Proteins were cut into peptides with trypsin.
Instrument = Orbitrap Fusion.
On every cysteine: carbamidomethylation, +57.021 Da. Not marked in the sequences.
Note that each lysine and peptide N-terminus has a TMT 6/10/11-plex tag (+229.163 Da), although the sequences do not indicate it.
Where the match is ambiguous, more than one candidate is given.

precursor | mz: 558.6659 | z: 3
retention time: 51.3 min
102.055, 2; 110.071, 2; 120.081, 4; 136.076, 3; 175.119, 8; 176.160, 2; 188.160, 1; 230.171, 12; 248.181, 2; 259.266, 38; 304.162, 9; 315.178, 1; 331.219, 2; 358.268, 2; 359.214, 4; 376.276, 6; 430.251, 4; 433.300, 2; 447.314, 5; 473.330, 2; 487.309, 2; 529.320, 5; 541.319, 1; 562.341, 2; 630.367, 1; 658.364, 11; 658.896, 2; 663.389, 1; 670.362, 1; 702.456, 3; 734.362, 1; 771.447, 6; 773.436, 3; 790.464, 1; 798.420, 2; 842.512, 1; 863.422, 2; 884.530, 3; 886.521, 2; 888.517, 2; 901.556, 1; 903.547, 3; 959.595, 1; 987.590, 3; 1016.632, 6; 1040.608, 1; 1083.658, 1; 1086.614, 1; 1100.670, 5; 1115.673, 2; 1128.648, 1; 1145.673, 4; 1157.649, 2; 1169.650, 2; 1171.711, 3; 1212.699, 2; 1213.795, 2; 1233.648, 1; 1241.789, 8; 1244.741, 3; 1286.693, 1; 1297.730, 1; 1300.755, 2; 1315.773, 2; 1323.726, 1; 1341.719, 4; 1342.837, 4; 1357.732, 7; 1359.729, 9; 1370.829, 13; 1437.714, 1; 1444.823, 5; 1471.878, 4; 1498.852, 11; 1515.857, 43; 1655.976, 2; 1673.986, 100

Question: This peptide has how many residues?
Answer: Its length is 10 residues.

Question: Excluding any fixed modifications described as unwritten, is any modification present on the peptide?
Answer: No.

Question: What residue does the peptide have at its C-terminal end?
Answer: Arginine, R.

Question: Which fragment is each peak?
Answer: 102.06 immonium E | 175.12 y1 | 230.17 tag ion | 304.16 y2 | 331.22 a1 | 359.21 b1 | 430.25 b2 | 529.32 b3 | 630.37 a4 | 658.36 b4 | 771.45 b5 | 773.44 y4-NH3 | 790.46 y4 | 884.53 b6 | 886.52 y5-NH3 | 903.55 y5 | 1016.63 y6 | 1128.65 y7-NH3 | 1145.67 y7 | 1213.80 a7 | 1241.79 b7 | 1244.74 y8 | 1315.77 y9 | 1342.84 a8 | 1370.83 b8 | 1673.99 p

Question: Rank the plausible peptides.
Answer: EAVEILKEER
How sure: very strong, 99%
Lower-ranked matches: none

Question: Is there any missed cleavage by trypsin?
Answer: 1 altogether: after K7.

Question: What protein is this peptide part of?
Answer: Protein CotJC (cotJC, Q45538), residues 174 to 183.

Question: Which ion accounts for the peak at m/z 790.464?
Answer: The signal at m/z 790.464 is annotated y4: the last 4 residues (KEER), charge 1+.

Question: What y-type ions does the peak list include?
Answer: y1, y2, y4, y5, y6, y7, y8 and y9.